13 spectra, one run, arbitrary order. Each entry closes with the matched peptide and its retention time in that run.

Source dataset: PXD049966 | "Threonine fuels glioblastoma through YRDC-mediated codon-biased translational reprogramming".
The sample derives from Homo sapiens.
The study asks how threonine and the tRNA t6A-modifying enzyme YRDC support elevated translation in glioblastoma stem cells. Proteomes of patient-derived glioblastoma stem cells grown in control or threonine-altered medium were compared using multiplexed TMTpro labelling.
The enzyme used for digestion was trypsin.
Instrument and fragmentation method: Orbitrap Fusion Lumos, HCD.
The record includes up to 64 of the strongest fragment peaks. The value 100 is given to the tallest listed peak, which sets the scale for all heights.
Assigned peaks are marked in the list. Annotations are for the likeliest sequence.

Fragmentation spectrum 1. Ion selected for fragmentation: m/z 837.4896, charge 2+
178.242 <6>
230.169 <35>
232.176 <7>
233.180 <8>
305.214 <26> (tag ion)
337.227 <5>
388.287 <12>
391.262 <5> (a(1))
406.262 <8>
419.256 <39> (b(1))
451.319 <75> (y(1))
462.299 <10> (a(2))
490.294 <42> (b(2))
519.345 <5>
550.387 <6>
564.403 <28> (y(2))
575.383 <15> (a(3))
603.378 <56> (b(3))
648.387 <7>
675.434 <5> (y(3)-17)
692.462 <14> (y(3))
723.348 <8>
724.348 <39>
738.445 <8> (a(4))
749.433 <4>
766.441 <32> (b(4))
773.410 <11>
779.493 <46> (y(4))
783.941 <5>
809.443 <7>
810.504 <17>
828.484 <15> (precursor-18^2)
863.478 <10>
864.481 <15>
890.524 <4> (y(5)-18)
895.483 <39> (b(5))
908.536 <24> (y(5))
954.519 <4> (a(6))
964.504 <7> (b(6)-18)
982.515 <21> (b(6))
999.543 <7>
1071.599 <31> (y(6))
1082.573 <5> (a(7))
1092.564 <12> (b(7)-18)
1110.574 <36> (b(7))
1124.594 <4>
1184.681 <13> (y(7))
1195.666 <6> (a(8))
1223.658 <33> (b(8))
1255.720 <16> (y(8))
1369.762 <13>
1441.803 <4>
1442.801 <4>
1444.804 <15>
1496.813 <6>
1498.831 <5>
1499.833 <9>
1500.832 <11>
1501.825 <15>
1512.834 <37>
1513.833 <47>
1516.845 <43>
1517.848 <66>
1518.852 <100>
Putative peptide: (tmtpro)-NALYESQLK(tmtpro), 0.99
Eluted at 70.8 min

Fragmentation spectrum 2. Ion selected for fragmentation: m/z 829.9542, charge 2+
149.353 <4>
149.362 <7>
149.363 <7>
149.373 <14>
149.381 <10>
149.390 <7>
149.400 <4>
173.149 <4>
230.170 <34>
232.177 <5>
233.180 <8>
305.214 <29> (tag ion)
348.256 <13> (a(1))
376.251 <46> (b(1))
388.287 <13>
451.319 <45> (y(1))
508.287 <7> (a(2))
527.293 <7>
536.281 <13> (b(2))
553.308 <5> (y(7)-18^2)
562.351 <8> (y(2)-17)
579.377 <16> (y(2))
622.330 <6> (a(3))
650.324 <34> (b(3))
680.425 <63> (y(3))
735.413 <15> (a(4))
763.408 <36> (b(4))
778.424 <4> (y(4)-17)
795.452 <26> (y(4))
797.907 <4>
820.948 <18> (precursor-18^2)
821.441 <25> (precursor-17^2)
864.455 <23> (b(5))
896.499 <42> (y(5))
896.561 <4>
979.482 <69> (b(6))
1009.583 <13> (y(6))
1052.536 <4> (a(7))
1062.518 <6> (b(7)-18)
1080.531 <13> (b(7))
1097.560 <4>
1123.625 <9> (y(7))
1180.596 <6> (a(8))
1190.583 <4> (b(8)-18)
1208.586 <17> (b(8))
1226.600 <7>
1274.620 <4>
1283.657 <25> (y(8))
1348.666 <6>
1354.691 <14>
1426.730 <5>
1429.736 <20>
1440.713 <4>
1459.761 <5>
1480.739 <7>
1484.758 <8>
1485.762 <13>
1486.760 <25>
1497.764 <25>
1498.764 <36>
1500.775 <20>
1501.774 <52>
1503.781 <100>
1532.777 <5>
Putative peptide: (tmtpro)-AC(cam)NLTDTQK(tmtpro), 0.99
Eluted at 51.9 min

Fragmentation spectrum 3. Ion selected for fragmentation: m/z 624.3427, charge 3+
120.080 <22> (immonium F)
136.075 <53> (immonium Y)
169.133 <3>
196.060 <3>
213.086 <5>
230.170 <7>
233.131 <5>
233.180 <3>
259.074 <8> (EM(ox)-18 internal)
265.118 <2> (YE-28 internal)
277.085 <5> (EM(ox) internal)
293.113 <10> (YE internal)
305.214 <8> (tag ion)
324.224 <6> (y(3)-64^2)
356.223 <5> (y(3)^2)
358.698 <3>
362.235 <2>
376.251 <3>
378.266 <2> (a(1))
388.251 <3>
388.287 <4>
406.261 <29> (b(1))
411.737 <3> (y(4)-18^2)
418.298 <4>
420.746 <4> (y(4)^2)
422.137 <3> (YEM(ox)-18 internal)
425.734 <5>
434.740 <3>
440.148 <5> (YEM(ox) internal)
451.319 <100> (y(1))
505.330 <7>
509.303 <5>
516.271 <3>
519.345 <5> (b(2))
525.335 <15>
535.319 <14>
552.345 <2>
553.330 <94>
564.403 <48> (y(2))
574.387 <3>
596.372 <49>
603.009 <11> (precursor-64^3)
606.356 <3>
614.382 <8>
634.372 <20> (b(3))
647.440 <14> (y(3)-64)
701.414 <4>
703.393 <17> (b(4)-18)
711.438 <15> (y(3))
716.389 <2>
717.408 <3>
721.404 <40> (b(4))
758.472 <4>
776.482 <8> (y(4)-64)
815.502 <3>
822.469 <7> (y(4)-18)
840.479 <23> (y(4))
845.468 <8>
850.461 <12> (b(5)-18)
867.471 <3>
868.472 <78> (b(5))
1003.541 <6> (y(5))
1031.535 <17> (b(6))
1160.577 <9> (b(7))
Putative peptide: (tmtpro)-TLDSFYEM(ox)LK(tmtpro), 0.99
Eluted at 108.1 min

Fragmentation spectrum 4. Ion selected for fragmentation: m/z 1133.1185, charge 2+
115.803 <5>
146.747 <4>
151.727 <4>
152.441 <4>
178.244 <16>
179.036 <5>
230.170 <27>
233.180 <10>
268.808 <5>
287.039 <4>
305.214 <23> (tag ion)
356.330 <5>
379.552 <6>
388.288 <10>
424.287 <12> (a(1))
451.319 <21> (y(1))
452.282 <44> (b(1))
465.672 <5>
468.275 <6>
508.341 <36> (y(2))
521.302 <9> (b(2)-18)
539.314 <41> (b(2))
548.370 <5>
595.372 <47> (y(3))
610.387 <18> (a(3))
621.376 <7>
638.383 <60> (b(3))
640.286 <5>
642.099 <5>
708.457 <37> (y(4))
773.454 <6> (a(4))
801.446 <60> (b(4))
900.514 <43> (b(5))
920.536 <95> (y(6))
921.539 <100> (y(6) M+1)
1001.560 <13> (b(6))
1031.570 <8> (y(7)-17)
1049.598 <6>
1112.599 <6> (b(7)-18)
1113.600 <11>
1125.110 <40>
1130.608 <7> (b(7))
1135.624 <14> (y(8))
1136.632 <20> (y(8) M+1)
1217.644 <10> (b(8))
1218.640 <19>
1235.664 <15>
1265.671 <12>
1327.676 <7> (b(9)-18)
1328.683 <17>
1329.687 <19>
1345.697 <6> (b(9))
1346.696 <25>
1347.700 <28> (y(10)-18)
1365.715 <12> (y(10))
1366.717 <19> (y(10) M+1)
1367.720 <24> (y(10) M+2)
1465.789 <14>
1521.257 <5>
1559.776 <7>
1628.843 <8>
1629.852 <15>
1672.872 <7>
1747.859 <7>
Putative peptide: (tmtpro)-FSVYVTESQPDLSGK(tmtpro), 0.99
Eluted at 99.8 min

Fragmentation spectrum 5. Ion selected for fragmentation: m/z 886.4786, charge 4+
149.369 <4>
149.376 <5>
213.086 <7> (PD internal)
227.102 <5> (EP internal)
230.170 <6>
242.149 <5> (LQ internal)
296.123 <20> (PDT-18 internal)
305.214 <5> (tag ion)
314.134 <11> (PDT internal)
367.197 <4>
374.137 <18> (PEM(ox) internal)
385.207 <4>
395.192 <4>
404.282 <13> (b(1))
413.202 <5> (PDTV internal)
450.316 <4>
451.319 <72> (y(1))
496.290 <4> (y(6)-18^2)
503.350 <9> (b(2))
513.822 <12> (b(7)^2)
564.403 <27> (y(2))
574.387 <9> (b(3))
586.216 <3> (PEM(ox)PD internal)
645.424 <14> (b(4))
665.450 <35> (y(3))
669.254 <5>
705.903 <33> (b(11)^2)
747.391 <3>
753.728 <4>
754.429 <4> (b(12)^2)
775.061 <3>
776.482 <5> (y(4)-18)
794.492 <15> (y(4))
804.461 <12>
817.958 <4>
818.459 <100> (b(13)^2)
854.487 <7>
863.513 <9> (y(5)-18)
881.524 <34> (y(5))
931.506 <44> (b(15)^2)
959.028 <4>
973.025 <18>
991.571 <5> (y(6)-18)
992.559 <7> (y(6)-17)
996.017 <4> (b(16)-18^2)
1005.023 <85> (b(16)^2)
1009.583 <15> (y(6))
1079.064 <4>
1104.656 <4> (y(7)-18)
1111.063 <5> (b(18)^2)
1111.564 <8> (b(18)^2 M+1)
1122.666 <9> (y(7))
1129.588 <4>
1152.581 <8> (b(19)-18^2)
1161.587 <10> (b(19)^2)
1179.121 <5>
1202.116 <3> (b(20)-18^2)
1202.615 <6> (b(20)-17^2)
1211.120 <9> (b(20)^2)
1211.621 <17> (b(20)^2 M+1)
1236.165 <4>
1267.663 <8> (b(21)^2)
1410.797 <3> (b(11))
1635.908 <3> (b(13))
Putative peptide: (tmtpro)-VVAAPQRPGTEPQPEM(ox)PDTVLQSETLK(tmtpro), 0.99
Eluted at 84.6 min

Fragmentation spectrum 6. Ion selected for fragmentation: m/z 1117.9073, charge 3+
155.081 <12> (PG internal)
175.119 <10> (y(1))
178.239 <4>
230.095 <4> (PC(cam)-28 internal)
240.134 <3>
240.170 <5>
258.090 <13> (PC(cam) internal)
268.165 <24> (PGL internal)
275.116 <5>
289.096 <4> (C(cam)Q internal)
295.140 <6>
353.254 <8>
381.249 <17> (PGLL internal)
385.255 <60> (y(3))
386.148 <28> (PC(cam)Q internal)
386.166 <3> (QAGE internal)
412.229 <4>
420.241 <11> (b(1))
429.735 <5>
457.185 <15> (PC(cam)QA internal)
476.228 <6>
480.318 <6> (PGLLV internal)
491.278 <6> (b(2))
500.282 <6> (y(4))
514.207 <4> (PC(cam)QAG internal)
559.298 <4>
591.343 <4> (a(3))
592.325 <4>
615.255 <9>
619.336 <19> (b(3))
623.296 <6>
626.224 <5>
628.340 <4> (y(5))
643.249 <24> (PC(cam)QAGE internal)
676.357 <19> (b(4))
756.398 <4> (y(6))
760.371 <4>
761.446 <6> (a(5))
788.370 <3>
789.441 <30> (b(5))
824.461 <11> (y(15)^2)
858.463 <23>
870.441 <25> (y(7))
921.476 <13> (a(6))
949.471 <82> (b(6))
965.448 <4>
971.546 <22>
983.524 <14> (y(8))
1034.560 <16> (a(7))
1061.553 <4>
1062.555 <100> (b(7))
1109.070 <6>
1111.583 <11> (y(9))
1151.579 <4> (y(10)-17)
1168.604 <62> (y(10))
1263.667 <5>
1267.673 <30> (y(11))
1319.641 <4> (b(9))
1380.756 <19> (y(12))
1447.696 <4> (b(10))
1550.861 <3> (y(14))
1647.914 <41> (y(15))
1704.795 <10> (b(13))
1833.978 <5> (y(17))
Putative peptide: (tmtpro)-DAQGLC(cam)IPC(cam)QAGEPGLLVGQINQQDPLR, 0.99
Eluted at 119.5 min

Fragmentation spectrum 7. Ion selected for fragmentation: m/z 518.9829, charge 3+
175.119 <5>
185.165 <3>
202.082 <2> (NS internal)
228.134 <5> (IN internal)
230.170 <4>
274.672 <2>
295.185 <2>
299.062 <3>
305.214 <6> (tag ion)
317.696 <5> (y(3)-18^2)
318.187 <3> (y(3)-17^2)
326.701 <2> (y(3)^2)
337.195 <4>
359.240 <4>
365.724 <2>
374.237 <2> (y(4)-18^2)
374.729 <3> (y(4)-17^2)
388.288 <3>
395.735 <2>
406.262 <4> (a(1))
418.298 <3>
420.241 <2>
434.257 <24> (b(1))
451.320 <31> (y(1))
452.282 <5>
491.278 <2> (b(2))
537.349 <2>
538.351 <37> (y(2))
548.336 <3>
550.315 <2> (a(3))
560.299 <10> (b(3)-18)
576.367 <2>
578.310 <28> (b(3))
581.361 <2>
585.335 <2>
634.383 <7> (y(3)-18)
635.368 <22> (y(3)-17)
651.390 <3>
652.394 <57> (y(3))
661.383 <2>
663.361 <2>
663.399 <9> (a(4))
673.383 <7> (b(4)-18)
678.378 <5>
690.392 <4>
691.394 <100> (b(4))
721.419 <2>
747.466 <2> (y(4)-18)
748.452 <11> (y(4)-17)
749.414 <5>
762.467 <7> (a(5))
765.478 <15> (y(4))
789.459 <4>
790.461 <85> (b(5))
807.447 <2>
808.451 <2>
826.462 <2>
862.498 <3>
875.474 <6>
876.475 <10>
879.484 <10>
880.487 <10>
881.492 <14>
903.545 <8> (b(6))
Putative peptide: (tmtpro)-EGSLVINSK(tmtpro), 0.99
Eluted at 66.9 min

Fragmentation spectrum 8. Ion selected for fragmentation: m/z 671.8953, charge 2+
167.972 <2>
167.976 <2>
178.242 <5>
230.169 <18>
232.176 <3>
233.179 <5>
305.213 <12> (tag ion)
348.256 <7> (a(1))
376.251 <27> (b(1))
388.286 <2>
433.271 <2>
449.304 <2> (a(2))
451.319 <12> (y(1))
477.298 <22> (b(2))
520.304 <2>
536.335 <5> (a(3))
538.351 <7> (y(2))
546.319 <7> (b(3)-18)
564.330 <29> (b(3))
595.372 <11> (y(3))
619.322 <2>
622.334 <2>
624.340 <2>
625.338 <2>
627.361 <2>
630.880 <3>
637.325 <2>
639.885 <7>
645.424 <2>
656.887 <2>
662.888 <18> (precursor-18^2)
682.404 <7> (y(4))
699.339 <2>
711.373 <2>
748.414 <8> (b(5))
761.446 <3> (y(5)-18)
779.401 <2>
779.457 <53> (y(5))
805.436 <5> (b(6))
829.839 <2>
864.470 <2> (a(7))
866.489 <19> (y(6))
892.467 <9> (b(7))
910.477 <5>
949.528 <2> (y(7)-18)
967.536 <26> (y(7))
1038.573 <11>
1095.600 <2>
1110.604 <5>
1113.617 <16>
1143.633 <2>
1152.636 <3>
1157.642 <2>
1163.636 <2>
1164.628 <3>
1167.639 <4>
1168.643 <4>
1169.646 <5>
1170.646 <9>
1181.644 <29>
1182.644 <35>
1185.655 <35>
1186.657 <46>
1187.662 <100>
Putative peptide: (tmtpro)-ATSPSGSK(tmtpro), 0.99
Eluted at 32.7 min

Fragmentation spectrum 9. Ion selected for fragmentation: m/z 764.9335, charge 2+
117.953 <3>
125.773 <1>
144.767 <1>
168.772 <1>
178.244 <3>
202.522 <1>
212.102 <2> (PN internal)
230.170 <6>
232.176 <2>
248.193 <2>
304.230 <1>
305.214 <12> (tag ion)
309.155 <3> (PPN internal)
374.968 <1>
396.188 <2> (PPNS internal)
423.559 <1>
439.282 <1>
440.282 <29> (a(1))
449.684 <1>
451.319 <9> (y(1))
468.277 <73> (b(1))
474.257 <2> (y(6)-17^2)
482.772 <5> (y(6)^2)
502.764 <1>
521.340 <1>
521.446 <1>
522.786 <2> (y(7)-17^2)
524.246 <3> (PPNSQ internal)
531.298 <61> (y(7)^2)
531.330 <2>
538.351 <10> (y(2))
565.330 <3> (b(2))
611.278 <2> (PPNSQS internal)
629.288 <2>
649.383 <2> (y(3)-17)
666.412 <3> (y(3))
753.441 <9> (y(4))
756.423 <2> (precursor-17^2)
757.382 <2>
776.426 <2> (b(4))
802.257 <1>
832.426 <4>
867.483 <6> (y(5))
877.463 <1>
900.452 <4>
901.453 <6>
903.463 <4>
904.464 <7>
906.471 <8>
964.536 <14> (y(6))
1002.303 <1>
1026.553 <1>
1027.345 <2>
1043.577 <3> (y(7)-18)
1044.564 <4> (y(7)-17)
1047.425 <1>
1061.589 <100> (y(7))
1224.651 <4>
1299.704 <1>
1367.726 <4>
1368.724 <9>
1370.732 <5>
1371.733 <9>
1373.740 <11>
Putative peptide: (tmtpro)-YPPNSQSK(tmtpro), 0.99
Eluted at 42.9 min

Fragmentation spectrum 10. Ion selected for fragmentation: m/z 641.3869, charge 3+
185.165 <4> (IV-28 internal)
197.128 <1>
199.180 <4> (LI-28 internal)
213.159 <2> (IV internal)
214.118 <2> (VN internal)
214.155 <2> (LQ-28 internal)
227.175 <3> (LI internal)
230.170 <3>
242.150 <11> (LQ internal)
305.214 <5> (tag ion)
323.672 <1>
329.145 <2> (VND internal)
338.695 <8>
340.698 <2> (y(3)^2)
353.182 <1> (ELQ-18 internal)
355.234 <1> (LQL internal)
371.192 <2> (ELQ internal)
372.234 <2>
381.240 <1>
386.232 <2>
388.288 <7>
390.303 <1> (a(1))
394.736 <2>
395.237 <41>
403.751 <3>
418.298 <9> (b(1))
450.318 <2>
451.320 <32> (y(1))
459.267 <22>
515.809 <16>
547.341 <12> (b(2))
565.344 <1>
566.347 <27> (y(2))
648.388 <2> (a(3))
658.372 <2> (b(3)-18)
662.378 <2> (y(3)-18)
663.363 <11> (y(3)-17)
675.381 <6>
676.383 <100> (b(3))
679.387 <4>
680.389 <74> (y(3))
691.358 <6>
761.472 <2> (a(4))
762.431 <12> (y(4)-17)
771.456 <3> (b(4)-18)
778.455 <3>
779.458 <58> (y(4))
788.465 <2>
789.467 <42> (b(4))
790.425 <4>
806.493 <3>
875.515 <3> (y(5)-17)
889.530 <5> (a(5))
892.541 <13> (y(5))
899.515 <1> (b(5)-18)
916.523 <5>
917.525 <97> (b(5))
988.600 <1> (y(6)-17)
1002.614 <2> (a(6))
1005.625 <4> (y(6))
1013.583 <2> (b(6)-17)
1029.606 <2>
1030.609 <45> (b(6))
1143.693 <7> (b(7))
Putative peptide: (tmtpro)-IEELQLIVNDK(tmtpro), 0.99
Eluted at 116.6 min

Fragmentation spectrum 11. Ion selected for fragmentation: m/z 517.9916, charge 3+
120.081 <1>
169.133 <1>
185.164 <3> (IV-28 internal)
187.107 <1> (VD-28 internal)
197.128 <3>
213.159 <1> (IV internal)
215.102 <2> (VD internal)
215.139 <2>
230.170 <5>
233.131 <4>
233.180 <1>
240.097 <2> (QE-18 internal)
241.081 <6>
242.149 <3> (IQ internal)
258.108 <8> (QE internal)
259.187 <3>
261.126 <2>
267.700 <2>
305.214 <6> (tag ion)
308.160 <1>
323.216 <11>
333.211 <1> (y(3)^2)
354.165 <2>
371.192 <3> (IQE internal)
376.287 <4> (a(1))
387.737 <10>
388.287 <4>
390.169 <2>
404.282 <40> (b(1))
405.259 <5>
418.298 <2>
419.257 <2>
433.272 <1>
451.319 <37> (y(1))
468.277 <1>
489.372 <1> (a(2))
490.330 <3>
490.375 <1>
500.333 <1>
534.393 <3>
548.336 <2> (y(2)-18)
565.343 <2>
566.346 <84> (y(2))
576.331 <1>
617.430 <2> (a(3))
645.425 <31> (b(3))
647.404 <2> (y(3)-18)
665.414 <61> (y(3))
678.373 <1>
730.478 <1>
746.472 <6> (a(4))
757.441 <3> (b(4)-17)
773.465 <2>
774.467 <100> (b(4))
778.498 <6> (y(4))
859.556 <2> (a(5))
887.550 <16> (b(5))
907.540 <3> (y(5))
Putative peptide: (tmtpro)-VIQEIVDK(tmtpro), 0.99
Eluted at 92.9 min

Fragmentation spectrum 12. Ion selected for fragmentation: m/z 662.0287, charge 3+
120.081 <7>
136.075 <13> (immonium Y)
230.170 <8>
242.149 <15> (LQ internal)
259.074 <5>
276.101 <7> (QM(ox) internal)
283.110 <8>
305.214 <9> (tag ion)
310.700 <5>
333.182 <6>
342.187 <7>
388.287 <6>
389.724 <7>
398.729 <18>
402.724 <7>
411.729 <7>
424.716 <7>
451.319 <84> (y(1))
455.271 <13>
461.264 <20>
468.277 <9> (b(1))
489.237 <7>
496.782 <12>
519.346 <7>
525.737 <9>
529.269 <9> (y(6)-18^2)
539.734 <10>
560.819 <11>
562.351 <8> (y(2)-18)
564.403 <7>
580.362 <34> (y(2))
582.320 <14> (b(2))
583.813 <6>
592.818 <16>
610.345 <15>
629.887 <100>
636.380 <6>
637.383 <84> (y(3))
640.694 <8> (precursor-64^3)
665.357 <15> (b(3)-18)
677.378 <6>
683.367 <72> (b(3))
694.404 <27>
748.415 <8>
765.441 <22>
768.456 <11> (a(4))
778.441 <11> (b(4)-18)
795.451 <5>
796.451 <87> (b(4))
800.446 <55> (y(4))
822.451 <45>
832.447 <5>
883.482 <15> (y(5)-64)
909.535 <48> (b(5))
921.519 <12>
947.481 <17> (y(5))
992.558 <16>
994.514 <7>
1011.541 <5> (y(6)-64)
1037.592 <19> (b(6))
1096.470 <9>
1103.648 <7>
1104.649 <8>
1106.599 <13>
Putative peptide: (tmtpro)-YNTILQM(ox)YGEK(tmtpro), 0.99
Eluted at 91.0 min

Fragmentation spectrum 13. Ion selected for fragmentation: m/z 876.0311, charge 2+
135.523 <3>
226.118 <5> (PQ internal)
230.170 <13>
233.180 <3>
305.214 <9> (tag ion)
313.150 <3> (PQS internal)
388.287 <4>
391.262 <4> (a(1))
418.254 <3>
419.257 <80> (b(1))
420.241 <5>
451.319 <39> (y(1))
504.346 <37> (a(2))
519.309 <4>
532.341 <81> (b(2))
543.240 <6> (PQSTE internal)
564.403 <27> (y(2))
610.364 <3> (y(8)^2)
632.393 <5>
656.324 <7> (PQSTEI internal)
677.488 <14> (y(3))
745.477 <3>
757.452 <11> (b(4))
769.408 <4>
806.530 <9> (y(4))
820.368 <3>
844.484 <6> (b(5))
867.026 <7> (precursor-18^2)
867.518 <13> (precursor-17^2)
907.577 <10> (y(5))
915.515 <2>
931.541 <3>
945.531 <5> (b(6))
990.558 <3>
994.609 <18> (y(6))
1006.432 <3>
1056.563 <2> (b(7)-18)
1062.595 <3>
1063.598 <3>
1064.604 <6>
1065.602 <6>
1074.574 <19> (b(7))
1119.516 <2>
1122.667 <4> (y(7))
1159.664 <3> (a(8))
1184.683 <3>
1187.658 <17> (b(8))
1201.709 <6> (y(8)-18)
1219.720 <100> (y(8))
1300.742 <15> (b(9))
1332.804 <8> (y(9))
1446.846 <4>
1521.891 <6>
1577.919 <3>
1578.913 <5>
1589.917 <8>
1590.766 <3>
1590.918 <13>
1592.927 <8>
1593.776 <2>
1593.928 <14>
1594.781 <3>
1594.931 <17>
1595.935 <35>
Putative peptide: (tmtpro)-NIPQSTEILK(tmtpro), 0.99
Eluted at 79.9 min